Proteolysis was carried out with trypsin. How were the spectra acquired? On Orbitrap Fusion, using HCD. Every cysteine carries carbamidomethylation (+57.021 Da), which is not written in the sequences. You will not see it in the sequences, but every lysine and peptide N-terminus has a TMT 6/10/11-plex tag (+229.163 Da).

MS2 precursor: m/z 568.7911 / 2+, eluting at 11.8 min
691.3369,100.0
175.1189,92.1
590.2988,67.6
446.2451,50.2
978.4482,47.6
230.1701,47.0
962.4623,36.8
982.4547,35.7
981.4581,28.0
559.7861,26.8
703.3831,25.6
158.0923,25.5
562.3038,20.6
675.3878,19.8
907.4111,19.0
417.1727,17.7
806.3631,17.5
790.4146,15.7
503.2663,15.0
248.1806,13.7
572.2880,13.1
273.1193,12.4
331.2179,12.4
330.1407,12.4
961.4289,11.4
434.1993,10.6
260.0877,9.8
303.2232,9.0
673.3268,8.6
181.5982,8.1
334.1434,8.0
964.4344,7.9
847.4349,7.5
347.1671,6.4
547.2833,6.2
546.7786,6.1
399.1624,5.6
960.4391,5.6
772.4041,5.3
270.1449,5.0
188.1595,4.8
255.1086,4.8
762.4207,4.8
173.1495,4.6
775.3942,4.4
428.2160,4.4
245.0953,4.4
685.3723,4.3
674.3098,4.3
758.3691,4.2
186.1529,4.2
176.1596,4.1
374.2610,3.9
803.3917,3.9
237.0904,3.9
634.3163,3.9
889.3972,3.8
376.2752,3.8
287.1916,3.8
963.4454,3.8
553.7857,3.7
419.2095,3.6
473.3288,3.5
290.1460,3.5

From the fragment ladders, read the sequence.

In neutral form, the 2+ precursor at m/z 568.7911 has a mass of 1135.568 Da.

y fragments, read from the C-terminus, starting with one water and one proton (19.018):
y1 175.1189: +156.1011 = R
y2 290.1460: +115.0271 = D
y3 347.1671: +57.0211 = G
y4 434.1993: +87.0322 = S
y5 547.2833: +113.0840 = L/I
y6 634.3163: +87.0330 = S
y7 691.3369: +57.0206 = G
y8 806.3631: +115.0262 = D
Gap between the last y ion and the whole peptide (MH+): 330.21 = T with the terminal +229.16

Series: b; read from: N-terminus; start: a proton (1.007):
b1 331.2179: +330.2106 = T with the terminal +229.16
b2 446.2451: +115.0272 = D
b3 503.2663: +57.0212 = G
b4 590.2988: +87.0325 = S
b5 703.3831: +113.0843 = L/I
b6 790.4146: +87.0315 = S
b7 847.4349: +57.0203 = G
b8 962.4623: +115.0274 = D
From the last b ion to the whole peptide (MH+ - H2O): 156.10 = R

The matched peptide reads TDGSISGDR and has a calculated mass of 1135.567 Da. These steps cannot tell L from I.

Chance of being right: 99%
Ions assigned:
ion	m/z
y1-NH3	158.0923
y1	175.1189
tag ion	230.1701
internal-DGS	260.0877
y2-NH3	273.1193
y2	290.1460
a1	303.2232
y3-NH3	330.1407
b1	331.2179
y3	347.1671
y4-NH3	417.1727
y4	434.1993
b2	446.2451
b3	503.2663
y5	547.2833
parent-H2O^2	559.7861
a4	562.3038
b4-H2O	572.2880
b4	590.2988
y6	634.3163
y7-H2O	673.3268
y7-NH3	674.3098
a5	675.3878
b5-H2O	685.3723
y7	691.3369
b5	703.3831
a6	762.4207
b6-H2O	772.4041
b6	790.4146
y8	806.3631
b7	847.4349
b8	962.4623